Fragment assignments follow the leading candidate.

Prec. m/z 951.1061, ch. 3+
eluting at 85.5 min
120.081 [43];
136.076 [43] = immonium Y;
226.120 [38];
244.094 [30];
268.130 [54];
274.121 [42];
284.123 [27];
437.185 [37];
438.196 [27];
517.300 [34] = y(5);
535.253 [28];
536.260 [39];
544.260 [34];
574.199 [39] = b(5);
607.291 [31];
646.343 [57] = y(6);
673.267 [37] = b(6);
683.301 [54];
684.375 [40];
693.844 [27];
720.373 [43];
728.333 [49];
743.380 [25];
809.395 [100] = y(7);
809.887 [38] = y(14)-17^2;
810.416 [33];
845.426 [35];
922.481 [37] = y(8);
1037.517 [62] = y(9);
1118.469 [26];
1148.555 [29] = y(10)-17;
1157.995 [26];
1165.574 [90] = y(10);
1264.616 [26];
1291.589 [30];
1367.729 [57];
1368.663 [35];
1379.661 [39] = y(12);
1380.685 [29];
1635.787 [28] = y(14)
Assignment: EN(deam)DDVVSEDLVQQDVQDLYEAGELK
Certainty: moderate
Observed mass: 2850.296 Da

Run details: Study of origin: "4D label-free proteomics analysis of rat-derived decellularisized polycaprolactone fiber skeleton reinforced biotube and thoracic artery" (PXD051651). This sample is of Rattus norvegicus origin. The sample: material: decellularized polycaprolactone fiber reinforced biotube. Cleaved with trypsin. Mass spectrometer: Orbitrap Fusion. Fragmentation method: HCD.